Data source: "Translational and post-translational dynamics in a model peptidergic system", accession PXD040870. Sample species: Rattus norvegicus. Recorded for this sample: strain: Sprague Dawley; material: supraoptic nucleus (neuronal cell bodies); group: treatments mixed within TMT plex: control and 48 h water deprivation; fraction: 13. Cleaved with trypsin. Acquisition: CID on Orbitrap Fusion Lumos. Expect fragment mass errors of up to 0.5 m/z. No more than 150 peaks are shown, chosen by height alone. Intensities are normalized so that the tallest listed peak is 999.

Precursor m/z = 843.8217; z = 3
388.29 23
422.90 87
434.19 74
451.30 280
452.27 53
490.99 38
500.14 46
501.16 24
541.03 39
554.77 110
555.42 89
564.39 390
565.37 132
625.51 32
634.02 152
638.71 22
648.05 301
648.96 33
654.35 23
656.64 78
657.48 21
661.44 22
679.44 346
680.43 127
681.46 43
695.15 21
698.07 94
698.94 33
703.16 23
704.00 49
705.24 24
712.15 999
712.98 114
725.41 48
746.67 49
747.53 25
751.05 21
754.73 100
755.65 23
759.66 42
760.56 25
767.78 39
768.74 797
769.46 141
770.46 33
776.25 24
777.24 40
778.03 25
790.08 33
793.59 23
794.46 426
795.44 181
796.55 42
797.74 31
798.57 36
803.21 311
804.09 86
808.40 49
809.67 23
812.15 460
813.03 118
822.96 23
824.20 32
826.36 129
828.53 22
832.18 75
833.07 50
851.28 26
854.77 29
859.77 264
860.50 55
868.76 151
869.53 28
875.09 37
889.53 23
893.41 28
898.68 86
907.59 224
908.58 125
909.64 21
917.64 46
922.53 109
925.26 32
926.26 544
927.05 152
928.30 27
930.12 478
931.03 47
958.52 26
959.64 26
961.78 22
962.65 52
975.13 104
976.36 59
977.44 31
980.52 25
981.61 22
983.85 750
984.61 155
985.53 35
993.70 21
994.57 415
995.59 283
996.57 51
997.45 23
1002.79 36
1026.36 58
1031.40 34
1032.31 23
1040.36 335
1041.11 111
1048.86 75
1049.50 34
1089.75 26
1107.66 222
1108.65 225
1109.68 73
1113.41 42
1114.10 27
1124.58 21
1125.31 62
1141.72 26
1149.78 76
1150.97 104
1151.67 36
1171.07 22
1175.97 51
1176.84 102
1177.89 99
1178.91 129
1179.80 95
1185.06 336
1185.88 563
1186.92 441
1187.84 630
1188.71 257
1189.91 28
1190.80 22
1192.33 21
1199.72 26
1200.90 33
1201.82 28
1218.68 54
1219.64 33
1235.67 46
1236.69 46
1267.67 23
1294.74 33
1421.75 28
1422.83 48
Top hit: (tmtpro)-EK(tmtpro)NQWQLSLDDLK(tmtpro), 0.99
Mods: a TMTpro tag on the N-terminus, a TMTpro tag on K2 and a TMTpro tag on K13 | Formula: C95[13C]21H188N22[15N]6O33 | Explained intensity: 48% | Cleavages seen: 10 of 12 | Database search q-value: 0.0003 | From protein: 2',3'-cyclic-nucleotide 3'-phosphodiesterase (Cnp, P13233) | Taxon: Rattus norvegicus | Precursor neutral mass: 2528.443 Da
Marked peaks:
y1	451.30
y1 isotope	452.27
b4++ or y7++	554.77
y2	564.39
y2 isotope	565.37
b5++	648.05
y3-H2O	661.44
y3	679.44
y3 isotope	680.43
b6++	712.15
b7++	768.74
y4	794.46
y4 isotope	795.44
b8++	812.15
b9++	868.76
y5-H2O	889.53
y5	907.59
y5 isotope	908.58
b10++	926.26
b3	980.52
b11++	983.85
y6	994.57
y6 isotope	995.59
b12++	1040.36
y7	1107.66
b4	1108.65
b4 isotope	1109.68
y8	1235.67
b5	1294.74
y9	1421.75
b6	1422.83